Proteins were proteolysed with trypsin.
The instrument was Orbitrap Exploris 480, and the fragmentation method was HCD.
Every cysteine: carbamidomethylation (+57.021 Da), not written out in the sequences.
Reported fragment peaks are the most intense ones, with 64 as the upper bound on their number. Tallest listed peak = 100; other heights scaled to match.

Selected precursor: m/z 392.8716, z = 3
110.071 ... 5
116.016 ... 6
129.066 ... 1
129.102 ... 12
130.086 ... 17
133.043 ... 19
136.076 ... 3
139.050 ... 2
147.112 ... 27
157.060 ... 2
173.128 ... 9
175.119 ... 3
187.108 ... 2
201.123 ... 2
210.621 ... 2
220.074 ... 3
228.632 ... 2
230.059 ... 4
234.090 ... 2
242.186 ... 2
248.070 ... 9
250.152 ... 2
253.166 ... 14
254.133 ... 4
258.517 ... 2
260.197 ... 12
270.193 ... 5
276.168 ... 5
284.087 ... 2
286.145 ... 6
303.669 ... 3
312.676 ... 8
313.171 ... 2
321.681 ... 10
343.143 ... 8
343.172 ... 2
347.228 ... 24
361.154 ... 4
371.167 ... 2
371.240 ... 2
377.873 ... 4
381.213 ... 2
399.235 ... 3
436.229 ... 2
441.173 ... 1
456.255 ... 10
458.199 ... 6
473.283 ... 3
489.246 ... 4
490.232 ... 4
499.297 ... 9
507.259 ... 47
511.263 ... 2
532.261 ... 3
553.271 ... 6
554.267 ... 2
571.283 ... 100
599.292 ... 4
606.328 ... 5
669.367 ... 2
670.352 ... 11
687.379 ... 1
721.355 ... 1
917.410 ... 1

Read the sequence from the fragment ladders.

The neutral mass calculated from the precursor m/z 392.8716 and charge 3+ is 1175.593 Da.

Here is the y series, read from the C-terminus and starting from water plus a proton (19.018):
y1 147.112: +128.094 = K
y2 260.197: +113.085 = L/I
y3 347.228: +87.031 = S
y4 507.259: +160.031 = C(+57.02)
y5 606.328: +99.069 = V
y6 721.355: +115.027 = D
Gap from the last y ion to MH+: 455.25 = an unread stretch

b ladder as read from the N-terminus, with a proton (1.007) as the base:
b2 270.193: +269.186 = a gap consistent with L/I + R
b3 399.235: +129.042 = E
b4 456.255: +57.020 = G
b5 571.283: +115.028 = D
b6 670.352: +99.069 = V
b8 917.410: +247.058 = a gap consistent with C(+57.02) + S
How far from the last b ion to MH+ minus water? 241.18 = a gap consistent with K + L/I

What the steps support is [269.186]EGDVCSLK; they leave the rest open. L is written for L/I.

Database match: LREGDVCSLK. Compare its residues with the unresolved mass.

269.186 Da is LR, whose residues add up to 269.185.
The whole peptide comes to 1175.597 Da, against 1175.593 measured.

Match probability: 99%
Interpreted peaks: b5 = 571.283; y4 = 507.259; y1 = 147.112; y3 = 347.228; Imm-C(cam) = 133.043; y1-NH3 = 130.086; b2-NH3 = 253.166; y1-H2O = 129.102; y2 = 260.197; b6 = 670.352; b4 = 456.255; int CS = 248.070; int SL-CO = 173.128; int CSL-H2O = 343.143; b5-H2O = 553.271; b5++ = 286.145; int REGD = 458.199; b2 = 270.193; y5 = 606.328; int CSL = 361.154; y4++ = 254.133; int CS-H2O = 230.059; y4-NH3 = 490.232; y4-H2O = 489.246; int CS-CO = 220.074; y9++ = 532.261; y5++ = 303.669; b3 = 399.235; b4++ = 228.632; y2-H2O = 242.186; int SL = 201.123; a3 = 371.240; int REG = 343.172; b8 = 917.410; y6 = 721.355